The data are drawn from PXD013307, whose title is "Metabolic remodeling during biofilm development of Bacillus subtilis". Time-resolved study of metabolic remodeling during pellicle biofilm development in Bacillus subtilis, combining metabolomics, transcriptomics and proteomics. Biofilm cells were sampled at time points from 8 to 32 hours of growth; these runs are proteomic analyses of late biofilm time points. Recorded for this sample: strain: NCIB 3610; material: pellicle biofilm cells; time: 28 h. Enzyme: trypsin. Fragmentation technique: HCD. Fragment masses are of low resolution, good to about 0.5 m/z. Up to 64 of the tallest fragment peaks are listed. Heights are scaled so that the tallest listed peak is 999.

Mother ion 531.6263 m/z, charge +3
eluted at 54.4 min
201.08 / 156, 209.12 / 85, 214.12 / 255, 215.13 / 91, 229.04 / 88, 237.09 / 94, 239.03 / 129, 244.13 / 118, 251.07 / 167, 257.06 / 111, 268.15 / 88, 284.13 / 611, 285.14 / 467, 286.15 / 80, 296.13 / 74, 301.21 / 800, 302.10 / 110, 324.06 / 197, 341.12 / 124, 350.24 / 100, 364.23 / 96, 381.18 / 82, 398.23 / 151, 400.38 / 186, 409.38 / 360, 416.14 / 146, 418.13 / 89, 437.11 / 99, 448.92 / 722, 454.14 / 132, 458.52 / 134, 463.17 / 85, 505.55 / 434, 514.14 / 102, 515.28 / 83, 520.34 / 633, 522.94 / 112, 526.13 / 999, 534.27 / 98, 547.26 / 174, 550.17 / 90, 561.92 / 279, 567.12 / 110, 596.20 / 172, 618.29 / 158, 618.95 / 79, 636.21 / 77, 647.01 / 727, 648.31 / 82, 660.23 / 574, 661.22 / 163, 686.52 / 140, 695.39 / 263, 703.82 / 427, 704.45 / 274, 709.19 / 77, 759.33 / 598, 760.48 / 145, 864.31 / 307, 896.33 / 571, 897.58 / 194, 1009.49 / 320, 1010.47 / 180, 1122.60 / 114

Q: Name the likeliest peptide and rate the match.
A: WNGLIIHVLMDGPK
ID confidence: 99%

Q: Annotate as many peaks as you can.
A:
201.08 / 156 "unassigned", 209.12 / 85 "unassigned", 214.12 / 255 "unassigned", 215.13 / 91 "unassigned", 229.04 / 88 "unassigned", 237.09 / 94 "unassigned", 239.03 / 129 "unassigned", 244.13 / 118 "y(2)", 251.07 / 167 "unassigned", 257.06 / 111 "unassigned", 268.15 / 88 "unassigned", 284.13 / 611 "b(2)-NH3 or y(3)-NH3", 285.14 / 467 "unassigned", 286.15 / 80 "unassigned", 296.13 / 74 "unassigned", 301.21 / 800 "y(3)", 302.10 / 110 "unassigned", 324.06 / 197 "unassigned", 341.12 / 124 "b(3)-NH3", 350.24 / 100 "unassigned", 364.23 / 96 "unassigned", 381.18 / 82 "unassigned", 398.23 / 151 "y(4)-H2O", 400.38 / 186 "unassigned", 409.38 / 360 "unassigned", 416.14 / 146 "y(4)", 418.13 / 89 "b(7)^2", 437.11 / 99 "unassigned", 448.92 / 722 "y(8)^2", 454.14 / 132 "b(4)-NH3", 458.52 / 134 "unassigned", 463.17 / 85 "unassigned", 505.55 / 434 "y(9)^2", 514.14 / 102 "unassigned", 515.28 / 83 "unassigned", 520.34 / 633 "unassigned", 522.94 / 112 "unassigned", 526.13 / 999 "unassigned", 534.27 / 98 "unassigned", 547.26 / 174 "y(5)", 550.17 / 90 "unassigned", 561.92 / 279 "y(10)^2", 567.12 / 110 "unassigned", 596.20 / 172 "unassigned", 618.29 / 158 "y(11)^2", 618.95 / 79 "unassigned", 636.21 / 77 "unassigned", 647.01 / 727 "y(12)^2 or b(11)^2", 648.31 / 82 "unassigned", 660.23 / 574 "y(6)", 661.22 / 163 "y(6)+i", 686.52 / 140 "unassigned", 695.39 / 263 "unassigned", 703.82 / 427 "y(13)^2", 704.45 / 274 "unassigned", 709.19 / 77 "unassigned", 759.33 / 598 "y(7)", 760.48 / 145 "y(7)+i", 864.31 / 307 "unassigned", 896.33 / 571 "y(8)", 897.58 / 194 "unassigned", 1009.49 / 320 "y(9)", 1010.47 / 180 "y(9)+i", 1122.60 / 114 "y(10)"

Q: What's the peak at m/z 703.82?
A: Peak at m/z 703.82, assigned y(13)^2: the last 13 residues (NGLIIHVLMDGPK), charge 2+.

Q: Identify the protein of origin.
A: HTH-type transcriptional regulator YodB (yodB, O34844), residues 20 to 33.

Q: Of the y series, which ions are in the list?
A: y2, y3, y4, y5, y6, y7, y8, y9, y10, y11 and y13.

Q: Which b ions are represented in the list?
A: b7.